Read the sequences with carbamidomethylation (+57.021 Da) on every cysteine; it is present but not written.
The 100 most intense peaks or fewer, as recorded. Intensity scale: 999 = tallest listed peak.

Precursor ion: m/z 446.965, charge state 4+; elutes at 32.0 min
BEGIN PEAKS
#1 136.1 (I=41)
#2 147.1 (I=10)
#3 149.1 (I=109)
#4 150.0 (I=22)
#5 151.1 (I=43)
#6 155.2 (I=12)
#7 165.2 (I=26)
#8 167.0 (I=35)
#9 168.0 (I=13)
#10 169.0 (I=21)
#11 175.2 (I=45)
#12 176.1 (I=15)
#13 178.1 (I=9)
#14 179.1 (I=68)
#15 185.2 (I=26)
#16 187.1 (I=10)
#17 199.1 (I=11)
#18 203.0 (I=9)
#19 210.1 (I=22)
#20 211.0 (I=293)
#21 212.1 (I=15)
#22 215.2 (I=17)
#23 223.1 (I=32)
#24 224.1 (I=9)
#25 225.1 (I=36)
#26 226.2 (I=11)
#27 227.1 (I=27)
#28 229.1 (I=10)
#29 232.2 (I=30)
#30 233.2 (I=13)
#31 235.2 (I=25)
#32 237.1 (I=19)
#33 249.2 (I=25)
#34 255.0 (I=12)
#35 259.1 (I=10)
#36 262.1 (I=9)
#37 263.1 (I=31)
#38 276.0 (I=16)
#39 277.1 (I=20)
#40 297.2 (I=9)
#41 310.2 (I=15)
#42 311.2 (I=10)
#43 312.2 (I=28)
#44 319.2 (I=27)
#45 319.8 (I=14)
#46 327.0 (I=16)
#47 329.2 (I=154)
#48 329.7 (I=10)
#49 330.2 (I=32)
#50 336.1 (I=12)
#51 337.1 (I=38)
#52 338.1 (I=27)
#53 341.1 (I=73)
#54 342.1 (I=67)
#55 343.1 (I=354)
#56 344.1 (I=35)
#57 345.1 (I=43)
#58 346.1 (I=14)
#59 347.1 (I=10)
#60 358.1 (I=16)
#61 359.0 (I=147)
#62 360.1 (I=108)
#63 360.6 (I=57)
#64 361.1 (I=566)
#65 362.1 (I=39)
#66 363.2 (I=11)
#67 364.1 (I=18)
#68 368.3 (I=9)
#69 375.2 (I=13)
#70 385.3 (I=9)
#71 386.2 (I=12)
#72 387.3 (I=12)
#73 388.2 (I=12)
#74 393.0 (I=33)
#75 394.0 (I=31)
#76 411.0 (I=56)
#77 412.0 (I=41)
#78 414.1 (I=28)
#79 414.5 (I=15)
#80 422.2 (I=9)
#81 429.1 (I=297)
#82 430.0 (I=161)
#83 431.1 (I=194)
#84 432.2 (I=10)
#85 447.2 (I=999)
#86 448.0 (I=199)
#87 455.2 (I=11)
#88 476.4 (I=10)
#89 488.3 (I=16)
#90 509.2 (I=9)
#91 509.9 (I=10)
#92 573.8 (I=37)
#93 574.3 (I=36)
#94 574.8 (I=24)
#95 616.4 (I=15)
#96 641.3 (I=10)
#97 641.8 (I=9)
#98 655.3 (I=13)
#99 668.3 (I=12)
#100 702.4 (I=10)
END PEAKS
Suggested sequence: FDTYKPHQEYFPGR (very likely)
Bonds covered: 5 of 13; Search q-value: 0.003; Source protein: BCLAF1 and THRAP3 family member 3 (Bclaf3, A2AG58); Location: 89-102; Organism: Mus musculus; Residues the ladder does not order: F1-D2, Y4-F11
Fragment matches: 175.2: y1 +R, 232.2: y2 +G, 329.2: y3 +P, 263.1: b2 +FD, 364.1: b3 +T, 136.1: Imm-Y

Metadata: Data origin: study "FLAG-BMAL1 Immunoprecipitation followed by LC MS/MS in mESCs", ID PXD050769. This one is from Mus musculus. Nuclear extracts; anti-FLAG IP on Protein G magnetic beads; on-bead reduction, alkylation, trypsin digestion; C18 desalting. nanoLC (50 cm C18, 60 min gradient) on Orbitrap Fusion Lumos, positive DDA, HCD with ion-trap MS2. Proteolysis: trypsin. Acquired with HCD fragmentation. Fragments were measured at unit resolution, so match them within 0.5 m/z.